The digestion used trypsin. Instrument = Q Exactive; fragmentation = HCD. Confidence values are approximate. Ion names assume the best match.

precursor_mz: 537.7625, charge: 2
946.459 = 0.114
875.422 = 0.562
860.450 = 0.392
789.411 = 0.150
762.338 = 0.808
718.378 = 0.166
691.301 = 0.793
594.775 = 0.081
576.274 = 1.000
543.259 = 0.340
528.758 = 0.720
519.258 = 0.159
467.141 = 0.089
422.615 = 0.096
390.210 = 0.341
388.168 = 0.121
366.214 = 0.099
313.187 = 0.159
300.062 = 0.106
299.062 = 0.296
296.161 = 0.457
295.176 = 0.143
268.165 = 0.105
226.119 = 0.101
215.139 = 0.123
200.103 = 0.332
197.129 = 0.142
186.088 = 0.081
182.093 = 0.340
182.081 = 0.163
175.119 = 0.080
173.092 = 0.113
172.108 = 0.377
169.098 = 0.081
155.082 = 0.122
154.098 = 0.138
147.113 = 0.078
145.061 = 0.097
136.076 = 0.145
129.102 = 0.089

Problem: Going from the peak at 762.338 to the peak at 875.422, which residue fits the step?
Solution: The residue mass of leucine or isoleucine (L/I) is 113.084, which matches the gap of 113.084.

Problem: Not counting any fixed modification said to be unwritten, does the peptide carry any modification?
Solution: No, there is none to report.

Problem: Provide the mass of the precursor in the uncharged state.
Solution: In daltons, 1073.510, from (m/z − 1.00728) × 2.

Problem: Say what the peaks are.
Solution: 175.119 [y1 +R] | 390.210 [y4 +ASG] | 519.258 [y5 +E] | 576.274 [y6 +G] | 691.301 [y7 +D] | 762.338 [y8 +A] | 875.422 [y9 +L] | 946.459 [y10 +A] | 200.103 [b2 +QA] | 313.187 [b3 +L] | 182.093 [b2-18] | 295.176 [b3-18] | 296.161 [b3-17] | 366.214 [b4-18] | 172.108 [a2] | 528.758 [parent-18^2+] | 145.061 [internal SG]

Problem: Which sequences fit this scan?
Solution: QALADGEASGR
Certainty: very strong
Competing matches: n/a

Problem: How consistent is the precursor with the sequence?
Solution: The calculated m/z is 537.7624, so the error is +0.3 ppm.

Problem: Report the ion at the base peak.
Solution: m/z: 576.274 | Ion: y6 | Description: the last 6 residues (GEASGR), charge 1+